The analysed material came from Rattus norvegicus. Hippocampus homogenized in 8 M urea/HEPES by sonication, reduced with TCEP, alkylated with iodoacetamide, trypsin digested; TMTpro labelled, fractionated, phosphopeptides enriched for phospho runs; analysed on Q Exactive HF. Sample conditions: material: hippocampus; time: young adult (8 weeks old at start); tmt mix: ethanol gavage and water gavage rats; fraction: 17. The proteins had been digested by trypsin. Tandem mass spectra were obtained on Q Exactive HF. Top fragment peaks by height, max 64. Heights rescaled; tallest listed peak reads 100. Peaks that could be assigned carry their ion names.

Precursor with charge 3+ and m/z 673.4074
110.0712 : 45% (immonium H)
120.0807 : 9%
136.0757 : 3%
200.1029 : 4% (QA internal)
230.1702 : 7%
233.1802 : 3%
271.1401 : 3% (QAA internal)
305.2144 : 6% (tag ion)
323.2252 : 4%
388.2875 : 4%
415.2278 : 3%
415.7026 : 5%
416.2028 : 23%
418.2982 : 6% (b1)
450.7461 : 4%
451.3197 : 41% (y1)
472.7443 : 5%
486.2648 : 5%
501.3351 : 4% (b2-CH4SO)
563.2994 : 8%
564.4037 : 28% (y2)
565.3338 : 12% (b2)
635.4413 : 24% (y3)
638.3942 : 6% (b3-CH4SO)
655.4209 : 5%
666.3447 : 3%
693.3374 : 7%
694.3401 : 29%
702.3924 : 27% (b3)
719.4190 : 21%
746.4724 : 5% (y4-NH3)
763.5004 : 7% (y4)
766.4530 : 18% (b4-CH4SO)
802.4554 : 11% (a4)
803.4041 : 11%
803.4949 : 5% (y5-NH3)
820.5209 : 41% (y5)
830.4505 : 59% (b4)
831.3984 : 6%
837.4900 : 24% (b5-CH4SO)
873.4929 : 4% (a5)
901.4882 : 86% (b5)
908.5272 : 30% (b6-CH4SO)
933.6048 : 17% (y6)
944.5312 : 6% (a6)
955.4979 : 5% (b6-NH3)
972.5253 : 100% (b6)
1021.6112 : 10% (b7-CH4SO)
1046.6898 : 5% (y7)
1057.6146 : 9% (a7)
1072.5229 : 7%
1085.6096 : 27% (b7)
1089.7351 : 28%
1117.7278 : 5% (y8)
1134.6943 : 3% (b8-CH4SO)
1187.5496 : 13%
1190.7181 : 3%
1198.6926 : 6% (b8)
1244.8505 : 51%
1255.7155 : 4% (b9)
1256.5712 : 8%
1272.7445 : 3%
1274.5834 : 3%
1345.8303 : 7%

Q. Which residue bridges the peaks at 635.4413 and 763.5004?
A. Taking the difference yields 128.0591, in agreement with glutamine (Q), residue mass 128.0586.

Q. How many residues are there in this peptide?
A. Length: 13 residues.

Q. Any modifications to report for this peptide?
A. Yes (a TMTpro tag on the N-terminus, oxidation on M2 and a TMTpro tag on K13).

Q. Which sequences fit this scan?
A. (+304.21)-LM(+15.99)HQAALLGQALK(+304.21) [confident, 99%]

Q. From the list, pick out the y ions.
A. y1, y2, y3, y4, y5, y6, y7 and y8.

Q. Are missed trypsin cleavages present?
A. There are none.

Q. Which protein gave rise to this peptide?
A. Thioredoxin reductase 1, cytoplasmic (Txnrd1, O89049), residues 69 to 81.